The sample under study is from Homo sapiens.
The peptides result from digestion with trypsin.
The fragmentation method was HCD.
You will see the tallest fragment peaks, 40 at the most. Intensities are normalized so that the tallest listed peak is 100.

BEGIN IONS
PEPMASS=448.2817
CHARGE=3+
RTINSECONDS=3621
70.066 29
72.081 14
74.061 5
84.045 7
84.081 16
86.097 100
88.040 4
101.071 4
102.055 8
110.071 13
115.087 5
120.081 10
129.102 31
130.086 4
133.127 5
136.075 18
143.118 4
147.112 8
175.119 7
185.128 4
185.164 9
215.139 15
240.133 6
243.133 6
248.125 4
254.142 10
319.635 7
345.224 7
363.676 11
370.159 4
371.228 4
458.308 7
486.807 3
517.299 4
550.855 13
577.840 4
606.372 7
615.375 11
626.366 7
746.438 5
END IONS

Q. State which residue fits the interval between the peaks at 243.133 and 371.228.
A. Between the peaks lies a gap of 128.095, matching lysine (K), for which the residue mass is 128.095.

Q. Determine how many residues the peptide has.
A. Residue count: 11.

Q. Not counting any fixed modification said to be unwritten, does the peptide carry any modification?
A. Negative.

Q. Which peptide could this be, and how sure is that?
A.
#1 LEKLLTKEQLK (prob. 0.99)

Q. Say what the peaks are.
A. {"immonium L/I": 86.097, "y1-H2O": 129.102, "immonium K-NH3": 84.081, "a2": 215.139, "y9^2+": 550.855, "y10^2+": 615.375, "immonium E": 102.055, "y1": 147.112, "immonium E-H2O": 84.045, "y10-H2O^2+": 606.372, "b2": 243.133, "y1^2+": 74.061, "y6": 746.438, "y1-NH3": 130.086, "y4": 517.299, "immonium Q": 101.071, "b3": 371.228, "y8^2+": 486.807}

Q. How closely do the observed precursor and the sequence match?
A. Using the theoretical m/z of 448.2817, one obtains an error of +0.1 ppm.

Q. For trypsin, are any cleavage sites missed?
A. 2 missed: after K3 and K7.

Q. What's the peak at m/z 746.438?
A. Peak at m/z 746.438, assigned y6: the last 6 residues (TKEQLK), charge 1+.